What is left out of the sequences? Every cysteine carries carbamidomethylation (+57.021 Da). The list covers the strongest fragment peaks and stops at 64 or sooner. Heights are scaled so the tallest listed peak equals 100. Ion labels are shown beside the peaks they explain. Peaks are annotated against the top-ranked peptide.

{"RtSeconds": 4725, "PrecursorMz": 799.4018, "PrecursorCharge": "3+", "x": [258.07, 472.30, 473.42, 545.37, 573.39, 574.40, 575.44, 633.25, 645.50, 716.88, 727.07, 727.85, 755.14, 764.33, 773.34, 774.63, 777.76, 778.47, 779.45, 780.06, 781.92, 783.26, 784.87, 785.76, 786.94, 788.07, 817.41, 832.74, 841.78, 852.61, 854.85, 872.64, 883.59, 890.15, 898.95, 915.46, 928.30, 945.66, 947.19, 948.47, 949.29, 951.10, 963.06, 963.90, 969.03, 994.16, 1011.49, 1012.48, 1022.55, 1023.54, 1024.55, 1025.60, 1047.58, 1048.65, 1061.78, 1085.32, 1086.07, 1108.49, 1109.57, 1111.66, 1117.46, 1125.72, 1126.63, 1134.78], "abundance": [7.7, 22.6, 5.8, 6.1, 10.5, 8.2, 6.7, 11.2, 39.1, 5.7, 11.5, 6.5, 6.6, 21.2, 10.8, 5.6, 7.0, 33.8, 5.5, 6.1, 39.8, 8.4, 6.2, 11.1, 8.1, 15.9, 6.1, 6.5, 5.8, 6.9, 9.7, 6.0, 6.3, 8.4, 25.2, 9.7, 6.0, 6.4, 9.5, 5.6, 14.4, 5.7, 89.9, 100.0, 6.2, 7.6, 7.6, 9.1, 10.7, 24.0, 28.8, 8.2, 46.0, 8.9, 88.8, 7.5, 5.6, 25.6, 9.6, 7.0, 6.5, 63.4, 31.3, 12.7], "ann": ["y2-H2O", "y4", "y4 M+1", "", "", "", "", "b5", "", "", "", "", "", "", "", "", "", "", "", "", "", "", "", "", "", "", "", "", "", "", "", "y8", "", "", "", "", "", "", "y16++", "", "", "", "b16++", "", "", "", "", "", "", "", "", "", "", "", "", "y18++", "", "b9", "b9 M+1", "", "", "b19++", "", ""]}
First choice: ARFEELCSDLFRGTLEPVEK
Certainty: highly likely, 90%
Theoretical neutral mass: 2395.1842 Da
Stretches of unproven order: A1-R2, F3-E4, L6-D9, L10-R12, G13-E16, P17-E19

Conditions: Organism of origin: Mus musculus. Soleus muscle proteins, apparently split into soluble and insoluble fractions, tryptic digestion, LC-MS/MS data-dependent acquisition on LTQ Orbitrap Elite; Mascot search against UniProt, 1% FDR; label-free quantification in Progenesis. Sample details: strain: C57BL/6J; material: soleus muscle; treatment: hypergravity. The sample was digested using trypsin. The spectra were recorded on LTQ Orbitrap Elite. Fragment tolerance: 0.5 m/z.